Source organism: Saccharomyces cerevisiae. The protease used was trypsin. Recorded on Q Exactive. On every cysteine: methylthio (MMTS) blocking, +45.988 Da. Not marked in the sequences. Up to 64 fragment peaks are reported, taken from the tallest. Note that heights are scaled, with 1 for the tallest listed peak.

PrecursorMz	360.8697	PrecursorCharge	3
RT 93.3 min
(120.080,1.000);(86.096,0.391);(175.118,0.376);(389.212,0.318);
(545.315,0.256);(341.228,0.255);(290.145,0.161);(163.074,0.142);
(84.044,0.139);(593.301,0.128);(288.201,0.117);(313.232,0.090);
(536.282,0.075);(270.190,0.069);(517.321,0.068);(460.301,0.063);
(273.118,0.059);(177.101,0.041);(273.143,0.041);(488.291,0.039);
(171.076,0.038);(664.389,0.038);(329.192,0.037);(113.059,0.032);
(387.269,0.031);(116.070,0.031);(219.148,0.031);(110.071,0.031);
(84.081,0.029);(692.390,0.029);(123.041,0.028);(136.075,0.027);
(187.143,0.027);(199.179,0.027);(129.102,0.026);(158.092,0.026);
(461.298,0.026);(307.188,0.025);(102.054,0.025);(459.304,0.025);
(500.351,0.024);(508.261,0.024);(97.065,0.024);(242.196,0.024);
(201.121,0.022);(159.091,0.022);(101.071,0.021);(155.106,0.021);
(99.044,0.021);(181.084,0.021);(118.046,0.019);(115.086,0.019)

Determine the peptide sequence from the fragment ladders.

The precursor ion at m/z 360.8697 carries charge 3+, so its neutral mass is 1079.587 Da.

Stepping through the y ions from the C-terminus, beginning from water plus a proton (19.018):
y1 175.118: +156.100 = R
y2 290.145: +115.027 = D
y3 389.212: +99.067 = V
y4 536.282: +147.070 = F
y5 593.301: +57.019 = G
From the final y ion to the whole peptide (MH+): 487.29 = an unread stretch

For the b series, read from the N-terminus and start from a proton (1.007):
b2 270.190: +269.183 = perhaps L/I + R (order unknown)
b3 341.228: +71.038 = A
b4 488.291: +147.063 = F
b5 545.315: +57.024 = G
b6 692.390: +147.075 = F
From: last b ion; to: whole peptide (MH+ - H2O); difference: 370.19 = an unread stretch

Result: [gap 269.183]AFGFVDR, incomplete where a mass is shown.

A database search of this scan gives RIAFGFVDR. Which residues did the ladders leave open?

Gap 269.183 -> RI (269.185)
Its calculated mass is 1079.588 Da, and the precursor gives 1079.587.

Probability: 99%
Fragment assignments:
- 86.096: L/I immonium
- 120.080: F immonium
- 158.092: y1-NH3
- 175.118: y1
- 242.196: a2
- 270.190: b2
- 273.118: y2-NH3
- 290.145: y2
- 313.232: a3
- 341.228: b3
- 389.212: y3
- 460.301: a4
- 488.291: b4
- 517.321: a5
- 536.282: y4
- 545.315: b5
- 593.301: y5
- 664.389: a6
- 692.390: b6